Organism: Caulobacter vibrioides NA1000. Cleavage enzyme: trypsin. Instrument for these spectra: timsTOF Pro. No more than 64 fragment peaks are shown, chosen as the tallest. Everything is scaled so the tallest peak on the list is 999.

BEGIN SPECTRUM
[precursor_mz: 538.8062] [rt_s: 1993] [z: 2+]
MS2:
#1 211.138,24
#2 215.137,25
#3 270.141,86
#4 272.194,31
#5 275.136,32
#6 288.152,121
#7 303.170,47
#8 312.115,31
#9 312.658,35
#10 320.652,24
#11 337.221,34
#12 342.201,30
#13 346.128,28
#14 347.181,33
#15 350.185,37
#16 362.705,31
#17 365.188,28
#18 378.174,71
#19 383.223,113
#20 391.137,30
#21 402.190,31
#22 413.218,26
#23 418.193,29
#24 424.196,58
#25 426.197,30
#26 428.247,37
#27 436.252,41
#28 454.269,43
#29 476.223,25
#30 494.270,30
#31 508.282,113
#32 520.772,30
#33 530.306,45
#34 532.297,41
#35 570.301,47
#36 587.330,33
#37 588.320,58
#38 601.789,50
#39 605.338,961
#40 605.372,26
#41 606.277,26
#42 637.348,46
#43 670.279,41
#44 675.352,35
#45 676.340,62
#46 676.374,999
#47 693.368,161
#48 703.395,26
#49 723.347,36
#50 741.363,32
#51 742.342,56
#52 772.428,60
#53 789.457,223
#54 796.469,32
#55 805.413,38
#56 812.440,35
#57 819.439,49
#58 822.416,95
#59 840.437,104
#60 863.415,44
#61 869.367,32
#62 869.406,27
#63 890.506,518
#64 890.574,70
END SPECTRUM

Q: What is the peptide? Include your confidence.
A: SVTIAPLGYR
Confidence: almost certain, 99%

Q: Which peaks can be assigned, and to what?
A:
  508.282 y4
  605.338 y5
  303.170 y5²⁺
  676.374 y6
  789.457 y7
  890.506 y8
  288.152 b3
  378.174 y3-NH3
  772.428 y7-NH3
  270.141 b3-H2O
  383.223 b4-H2O
  454.269 b5-H2O
  215.137 internal-TI

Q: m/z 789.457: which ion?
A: The peak at m/z 789.457 is assigned to y7, which represents the last 7 residues (IAPLGYR), charge 1+.